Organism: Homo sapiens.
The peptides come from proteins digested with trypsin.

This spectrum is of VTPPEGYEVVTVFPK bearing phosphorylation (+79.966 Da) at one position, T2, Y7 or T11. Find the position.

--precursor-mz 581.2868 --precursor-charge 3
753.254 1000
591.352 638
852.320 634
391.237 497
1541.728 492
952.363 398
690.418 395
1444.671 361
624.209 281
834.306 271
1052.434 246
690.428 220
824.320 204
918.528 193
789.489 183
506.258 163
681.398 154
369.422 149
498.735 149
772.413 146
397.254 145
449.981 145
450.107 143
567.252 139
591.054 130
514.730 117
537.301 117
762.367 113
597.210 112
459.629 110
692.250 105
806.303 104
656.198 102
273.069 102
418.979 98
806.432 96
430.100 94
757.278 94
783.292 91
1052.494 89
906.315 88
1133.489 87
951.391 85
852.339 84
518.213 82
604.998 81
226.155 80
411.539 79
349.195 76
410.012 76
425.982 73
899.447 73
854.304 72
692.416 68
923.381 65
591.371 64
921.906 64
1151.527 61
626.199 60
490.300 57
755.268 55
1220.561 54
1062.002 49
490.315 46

The site is Y7: VTPPEGY(ph)EVVTVFPK. Localization to Y7 is in line with y(5) at 591.352, y(6) at 690.418 and b(9) at 1052.434; localization to T11 is not. It is Y7, and not T2, that fits y(12) at 1444.671 and y(13) at 1541.728.

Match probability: 0.90
Not ruled out: VT(ph)PPEGYEVVTVFPK: 0.05
Peaks accounted for (top candidate):
391.237,y(3)
490.300,y(4)
591.352,y(5)
690.418,y(6)
789.489,y(7)
918.528,y(8)
1444.671,y(12)
1541.728,y(13)
824.320,b(7)
1052.434,b(9)
226.155,y(2)-H2O
762.367,y(13)-H2O++
506.258,b(5)-H2O
806.303,b(7)-H2O
1133.489,b(10)-H2O
430.100,EGY(ph) internal
624.209,PPEGY(ph) internal
656.198,PEGY(ph)E internal
753.254,PPEGY(ph)E internal
755.268,PEGY(ph)EV internal